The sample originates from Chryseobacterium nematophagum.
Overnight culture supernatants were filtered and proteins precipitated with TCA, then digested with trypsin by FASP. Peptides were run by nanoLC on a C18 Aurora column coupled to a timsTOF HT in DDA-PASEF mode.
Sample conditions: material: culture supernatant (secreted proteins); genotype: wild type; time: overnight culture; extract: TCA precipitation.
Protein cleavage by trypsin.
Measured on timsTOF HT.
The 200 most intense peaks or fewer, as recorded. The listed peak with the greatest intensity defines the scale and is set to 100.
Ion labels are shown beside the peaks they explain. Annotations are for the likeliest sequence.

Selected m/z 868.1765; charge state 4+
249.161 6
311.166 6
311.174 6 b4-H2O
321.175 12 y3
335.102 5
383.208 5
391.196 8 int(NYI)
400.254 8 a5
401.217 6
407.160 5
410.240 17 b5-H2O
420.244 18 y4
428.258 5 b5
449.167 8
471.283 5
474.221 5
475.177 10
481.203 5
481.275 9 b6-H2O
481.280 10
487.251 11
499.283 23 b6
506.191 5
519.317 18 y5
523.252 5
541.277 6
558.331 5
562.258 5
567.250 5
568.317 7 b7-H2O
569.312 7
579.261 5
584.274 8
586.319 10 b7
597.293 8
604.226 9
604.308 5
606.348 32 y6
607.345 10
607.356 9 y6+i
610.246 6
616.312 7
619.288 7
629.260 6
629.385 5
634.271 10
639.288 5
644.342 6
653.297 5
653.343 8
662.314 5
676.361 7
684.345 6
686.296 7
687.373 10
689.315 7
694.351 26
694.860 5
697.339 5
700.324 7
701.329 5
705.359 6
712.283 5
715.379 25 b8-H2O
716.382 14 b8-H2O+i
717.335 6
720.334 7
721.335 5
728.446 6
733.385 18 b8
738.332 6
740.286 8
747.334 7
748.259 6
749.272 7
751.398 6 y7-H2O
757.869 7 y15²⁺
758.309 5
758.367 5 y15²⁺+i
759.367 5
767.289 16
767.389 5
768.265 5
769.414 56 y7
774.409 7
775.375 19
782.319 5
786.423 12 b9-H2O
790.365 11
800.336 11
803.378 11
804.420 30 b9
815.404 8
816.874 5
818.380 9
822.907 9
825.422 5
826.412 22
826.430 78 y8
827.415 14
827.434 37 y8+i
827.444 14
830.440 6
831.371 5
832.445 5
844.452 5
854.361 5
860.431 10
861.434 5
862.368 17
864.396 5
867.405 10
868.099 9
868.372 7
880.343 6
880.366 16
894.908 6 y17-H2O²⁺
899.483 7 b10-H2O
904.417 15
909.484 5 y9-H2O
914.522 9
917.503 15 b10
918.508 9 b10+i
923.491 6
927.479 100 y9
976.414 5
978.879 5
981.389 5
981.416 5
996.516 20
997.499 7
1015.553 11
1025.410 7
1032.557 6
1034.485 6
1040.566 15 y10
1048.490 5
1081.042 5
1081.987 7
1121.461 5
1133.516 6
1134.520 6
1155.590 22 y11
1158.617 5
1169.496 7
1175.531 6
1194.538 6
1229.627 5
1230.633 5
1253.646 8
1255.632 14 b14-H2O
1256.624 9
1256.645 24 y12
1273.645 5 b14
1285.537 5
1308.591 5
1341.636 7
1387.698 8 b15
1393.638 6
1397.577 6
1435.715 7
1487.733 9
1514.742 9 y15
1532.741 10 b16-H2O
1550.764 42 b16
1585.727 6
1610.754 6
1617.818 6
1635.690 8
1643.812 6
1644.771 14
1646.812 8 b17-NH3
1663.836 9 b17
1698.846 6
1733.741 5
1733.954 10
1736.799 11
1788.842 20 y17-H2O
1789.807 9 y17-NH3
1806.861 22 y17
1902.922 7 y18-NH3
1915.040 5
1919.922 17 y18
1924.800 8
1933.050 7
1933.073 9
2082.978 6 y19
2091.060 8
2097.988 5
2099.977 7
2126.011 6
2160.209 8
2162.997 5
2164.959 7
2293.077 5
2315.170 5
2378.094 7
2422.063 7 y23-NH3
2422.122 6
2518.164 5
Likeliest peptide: AGVTVASFALNGGQNYIYENGSTDLTGYSVVSSK
Chance of being right: 0.99
Calculated monoisotopic mass: 3468.6685 Da; Share of listed intensity explained: 44%; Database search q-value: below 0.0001; Taxon: Chryseobacterium nematophagum; Observed mass: 3468.677 Da; Stretches of unproven order: A1-V5, N11-Q14, Y18-E19, N20-S22, S32-K34